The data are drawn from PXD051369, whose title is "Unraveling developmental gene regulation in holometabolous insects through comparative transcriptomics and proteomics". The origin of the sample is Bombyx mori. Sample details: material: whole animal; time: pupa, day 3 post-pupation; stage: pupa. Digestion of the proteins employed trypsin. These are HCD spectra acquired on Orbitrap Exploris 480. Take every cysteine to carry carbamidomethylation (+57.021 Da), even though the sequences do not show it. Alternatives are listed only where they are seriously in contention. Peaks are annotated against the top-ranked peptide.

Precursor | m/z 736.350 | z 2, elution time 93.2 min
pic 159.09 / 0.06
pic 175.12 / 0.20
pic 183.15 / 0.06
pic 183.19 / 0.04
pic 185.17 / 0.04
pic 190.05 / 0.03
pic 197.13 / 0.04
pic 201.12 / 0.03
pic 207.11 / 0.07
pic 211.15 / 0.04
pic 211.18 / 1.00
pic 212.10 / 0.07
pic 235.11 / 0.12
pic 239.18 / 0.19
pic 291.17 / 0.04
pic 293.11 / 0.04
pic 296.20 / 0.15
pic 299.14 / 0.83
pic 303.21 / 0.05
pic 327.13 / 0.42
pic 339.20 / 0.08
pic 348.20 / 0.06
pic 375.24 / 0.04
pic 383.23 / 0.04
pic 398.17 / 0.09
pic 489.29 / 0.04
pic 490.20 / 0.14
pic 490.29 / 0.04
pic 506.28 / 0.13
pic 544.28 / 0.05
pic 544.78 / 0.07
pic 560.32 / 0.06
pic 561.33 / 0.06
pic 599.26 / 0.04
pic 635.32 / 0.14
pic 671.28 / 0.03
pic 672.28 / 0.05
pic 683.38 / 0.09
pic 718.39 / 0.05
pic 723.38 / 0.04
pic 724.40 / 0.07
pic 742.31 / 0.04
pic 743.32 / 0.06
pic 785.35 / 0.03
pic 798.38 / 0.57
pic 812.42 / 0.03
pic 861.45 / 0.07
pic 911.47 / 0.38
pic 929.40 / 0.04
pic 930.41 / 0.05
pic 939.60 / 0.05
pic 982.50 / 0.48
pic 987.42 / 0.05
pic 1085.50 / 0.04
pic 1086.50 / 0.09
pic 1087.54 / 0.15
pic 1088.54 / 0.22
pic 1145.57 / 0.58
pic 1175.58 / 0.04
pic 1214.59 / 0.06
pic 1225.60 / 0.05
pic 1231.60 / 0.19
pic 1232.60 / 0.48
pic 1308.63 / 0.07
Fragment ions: 175.12 y1+, 375.24 y3+, 506.28 y4+, 635.32 y5+, 798.38 y6+, 911.47 y7+, 982.50 y8+, 1145.57 y9+, 1308.63 y10+, 327.13 b2+, 490.20 b3+, 299.14 a2+, 201.12 int TV, 207.11 int YA-CO, 235.11 int YA, 293.11 int YE, 348.20 int YAI, 398.17 int YYA
Best hit: YYYAIYEMTVR (99%)
Backbone bonds with an ion: 9 of 10
Neutral mass: 1470.685 Da